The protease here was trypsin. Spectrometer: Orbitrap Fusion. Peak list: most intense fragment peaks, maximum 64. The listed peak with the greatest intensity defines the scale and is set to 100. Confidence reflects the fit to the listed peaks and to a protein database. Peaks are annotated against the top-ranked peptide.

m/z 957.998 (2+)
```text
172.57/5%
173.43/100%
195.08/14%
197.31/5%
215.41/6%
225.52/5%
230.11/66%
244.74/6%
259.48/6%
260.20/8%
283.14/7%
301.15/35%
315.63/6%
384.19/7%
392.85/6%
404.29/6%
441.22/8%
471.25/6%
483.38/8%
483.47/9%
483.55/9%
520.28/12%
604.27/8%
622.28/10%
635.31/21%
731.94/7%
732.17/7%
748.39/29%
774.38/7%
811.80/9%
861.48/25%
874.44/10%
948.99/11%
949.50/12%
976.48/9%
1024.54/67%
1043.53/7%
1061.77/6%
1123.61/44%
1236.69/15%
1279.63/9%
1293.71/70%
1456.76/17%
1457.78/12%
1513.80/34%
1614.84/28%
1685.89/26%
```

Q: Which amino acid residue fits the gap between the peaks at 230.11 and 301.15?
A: The residue matching the gap of 71.04 is alanine (A), residue mass 71.04.

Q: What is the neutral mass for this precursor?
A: The neutral mass is 1913.981 Da, from (m/z − 1.00728) × 2.

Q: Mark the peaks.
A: 260.20 is y2+, 520.28 is y4+, 635.31 is y5+, 748.39 is y6+, 861.48 is y7+, 1024.54 is y8+, 1123.61 is y9+, 1236.69 is y10+, 1293.71 is y11+, 1456.76 is y12+, 1513.80 is y13+, 1614.84 is y14+, 1685.89 is y15+, 230.11 is b2+, 301.15 is b3+, 622.28 is b6+, 283.14 is b3-H2O+, 384.19 is b4-H2O+, 604.27 is b6-H2O+, 774.38 is b8-H2O+, 948.99 is precursor-H2O++, 471.25 is int. ILDE

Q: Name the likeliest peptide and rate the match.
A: TQATGYGLVYILDEMLK
Estimated confidence: very strong, 99%

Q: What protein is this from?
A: Glutamate dehydrogenase (ABID13_005335, A0A3E2V723, Enterocloster citroniae), residues 206 to 222 (other genes whose proteins hold it: 1).

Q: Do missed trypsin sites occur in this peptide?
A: Zero missed sites.

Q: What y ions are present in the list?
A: y2, y4, y5, y6, y7, y8, y9, y10, y11, y12, y13, y14 and y15.